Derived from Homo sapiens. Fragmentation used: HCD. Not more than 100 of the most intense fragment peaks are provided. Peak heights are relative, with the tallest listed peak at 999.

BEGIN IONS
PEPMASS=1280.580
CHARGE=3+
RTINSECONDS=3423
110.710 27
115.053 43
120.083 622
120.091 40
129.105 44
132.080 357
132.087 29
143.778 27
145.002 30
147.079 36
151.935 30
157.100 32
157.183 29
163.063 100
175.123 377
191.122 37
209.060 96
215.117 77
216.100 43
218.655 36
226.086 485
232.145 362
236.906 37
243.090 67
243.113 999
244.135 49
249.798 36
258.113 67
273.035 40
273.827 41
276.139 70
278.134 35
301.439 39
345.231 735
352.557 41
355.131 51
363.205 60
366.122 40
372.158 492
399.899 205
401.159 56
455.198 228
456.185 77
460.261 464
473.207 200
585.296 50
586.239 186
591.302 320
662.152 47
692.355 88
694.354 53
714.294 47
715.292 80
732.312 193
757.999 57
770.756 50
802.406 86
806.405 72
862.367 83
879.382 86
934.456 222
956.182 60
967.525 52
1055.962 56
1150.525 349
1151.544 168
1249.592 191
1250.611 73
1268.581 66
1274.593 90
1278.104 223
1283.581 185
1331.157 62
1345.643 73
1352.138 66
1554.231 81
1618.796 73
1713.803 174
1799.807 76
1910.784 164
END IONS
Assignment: MNYYTVFYHVQEQLPRDC[Carbamidomethyl]FVVSEGANTMDIGR - tentative
Observed mass: 3838.718 Da
Matched peaks: 120.083: immonium F | 175.123: y1 | 215.117: y2-17 | 232.145: y2 | 243.113: int. GAN | 258.113: int. EGA | 345.231: y3 | 372.158: int. EGAN | 460.261: y4 | 591.302: y5 | 692.355: y6 | 806.405: y7 | 934.456: y9 | 1150.525: y11 | 1249.592: y12 | 1274.593: parent-18^3+ | 1345.643: b21^2+